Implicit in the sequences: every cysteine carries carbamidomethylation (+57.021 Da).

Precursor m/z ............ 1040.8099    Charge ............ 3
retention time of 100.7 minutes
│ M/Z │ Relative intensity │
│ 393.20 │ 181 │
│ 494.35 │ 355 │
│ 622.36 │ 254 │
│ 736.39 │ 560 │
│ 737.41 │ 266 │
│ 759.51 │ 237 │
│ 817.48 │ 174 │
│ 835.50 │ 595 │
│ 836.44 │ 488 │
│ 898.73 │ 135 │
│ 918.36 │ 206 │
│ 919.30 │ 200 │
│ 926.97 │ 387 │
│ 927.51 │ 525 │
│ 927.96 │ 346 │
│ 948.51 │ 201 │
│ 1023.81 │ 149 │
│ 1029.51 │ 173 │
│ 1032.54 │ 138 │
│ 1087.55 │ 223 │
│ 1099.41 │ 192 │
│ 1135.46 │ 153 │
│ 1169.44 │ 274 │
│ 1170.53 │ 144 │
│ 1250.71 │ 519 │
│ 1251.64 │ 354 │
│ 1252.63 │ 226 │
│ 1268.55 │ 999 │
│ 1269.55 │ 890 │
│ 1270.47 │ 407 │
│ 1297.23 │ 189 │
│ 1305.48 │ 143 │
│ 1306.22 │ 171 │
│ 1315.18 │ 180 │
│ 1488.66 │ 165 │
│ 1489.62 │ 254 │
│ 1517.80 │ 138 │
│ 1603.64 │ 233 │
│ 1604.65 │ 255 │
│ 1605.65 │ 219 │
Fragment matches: 393.20 -> y3; 494.35 -> y4; 622.36 -> y6; 736.39 -> y7; 835.50 -> y8; 948.51 -> y9; 1250.71 -> y12; 1517.80 -> y15; 759.51 -> y15^2; 898.73 -> y17^2; 926.97 -> y18^2; 1305.48 -> y26^2; 1169.44 -> b11; 1268.55 -> b12; 1488.66 -> b14; 1603.64 -> b15; 1032.54 -> y10-NH3; 737.41 -> y7 M+1; 1170.53 -> b11 M+1; 1251.64 -> y12 M+1; 1269.55 -> b12 M+1; 1604.65 -> b15 M+1
Suggested sequence: GCM(ox)M(ox)PPTGYAAVGYDPAVSNTIVNGATFAR
Chance of being right: 90%
Alternative assignments: none close
Formula: C134H206N36O44S3 | Intensity explained: 62% | Cleavages seen: 13 of 29 | Protein: Uncharacterized protein (AB1Y20_020110, A0AB34JU89) | Neutral mass: 3119.408 Da

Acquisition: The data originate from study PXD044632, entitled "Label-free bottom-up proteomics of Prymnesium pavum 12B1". The sample under study is from Prymnesium parvum. Experimental condition: strain: 12B1; material: lyophilized cell pellet; extract: tryptic peptides (urea/SDS lysate). The peptides result from digestion with trypsin. These are CID spectra acquired on Orbitrap Fusion. Fragments were measured at unit resolution, so match them within 0.5 m/z.